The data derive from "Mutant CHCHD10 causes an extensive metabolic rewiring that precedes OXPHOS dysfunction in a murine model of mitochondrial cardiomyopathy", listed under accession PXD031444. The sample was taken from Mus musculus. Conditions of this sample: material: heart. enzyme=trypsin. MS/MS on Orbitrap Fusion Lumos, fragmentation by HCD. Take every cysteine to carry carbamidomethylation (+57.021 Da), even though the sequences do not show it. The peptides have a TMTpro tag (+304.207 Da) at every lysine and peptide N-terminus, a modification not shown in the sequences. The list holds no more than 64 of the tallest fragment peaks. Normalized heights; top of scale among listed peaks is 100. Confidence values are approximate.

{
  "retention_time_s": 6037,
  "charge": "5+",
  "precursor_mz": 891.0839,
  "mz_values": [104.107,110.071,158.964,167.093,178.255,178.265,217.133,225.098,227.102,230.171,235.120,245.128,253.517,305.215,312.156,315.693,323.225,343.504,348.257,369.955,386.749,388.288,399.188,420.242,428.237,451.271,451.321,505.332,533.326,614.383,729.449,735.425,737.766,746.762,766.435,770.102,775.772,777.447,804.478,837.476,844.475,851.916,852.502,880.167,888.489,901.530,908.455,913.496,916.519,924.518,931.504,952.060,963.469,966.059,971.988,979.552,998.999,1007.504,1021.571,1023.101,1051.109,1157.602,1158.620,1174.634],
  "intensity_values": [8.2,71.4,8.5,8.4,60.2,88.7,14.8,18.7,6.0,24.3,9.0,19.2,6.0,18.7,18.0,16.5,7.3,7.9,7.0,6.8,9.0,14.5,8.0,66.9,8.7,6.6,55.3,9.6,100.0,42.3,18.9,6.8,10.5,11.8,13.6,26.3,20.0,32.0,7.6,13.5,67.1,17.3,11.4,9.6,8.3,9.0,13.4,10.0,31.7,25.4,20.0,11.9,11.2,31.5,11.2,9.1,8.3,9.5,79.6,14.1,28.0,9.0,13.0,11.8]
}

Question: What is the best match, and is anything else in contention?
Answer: DIPVDSPELKEVLGHSIAQLNAENDHPFYYK (firm)

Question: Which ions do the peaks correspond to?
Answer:
ion	m/z
imm. H	110.07
int(PF-CO)	217.13
int(HS)	225.10
int(PE)	227.10
int(HP)	235.12
int(PF)	245.13
cleaved tag	305.22
int(PVD)	312.16
int(PVDS)	399.19
b1	420.24
y1	451.32
a2	505.33
b2	533.33
y2	614.38
b4	729.45
b15+++	746.76
b16+++	775.77
y3	777.45
int(ELKE)	804.48
b5	844.48
int(PELKE)	901.53
b6-H2O	913.50
b11++	916.52
y4	924.52
b6	931.50
y13-NH3++	963.47
b12++	966.06
y13++	971.99
y14-NH3++	999.00
y14++	1007.50
y5	1021.57
b14++	1051.11
b8	1157.60
y6	1158.62

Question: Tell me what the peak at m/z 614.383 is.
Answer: The annotation at m/z 614.383 is y2, which stands for the last 2 residues (YK), charge 1+.

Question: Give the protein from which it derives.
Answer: Kininogen-1 (Kng1, O08677), residues 269 to 299.

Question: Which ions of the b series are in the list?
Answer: b1, b2, b4, b5, b6, b8, b11, b12, b14, b15 and b16.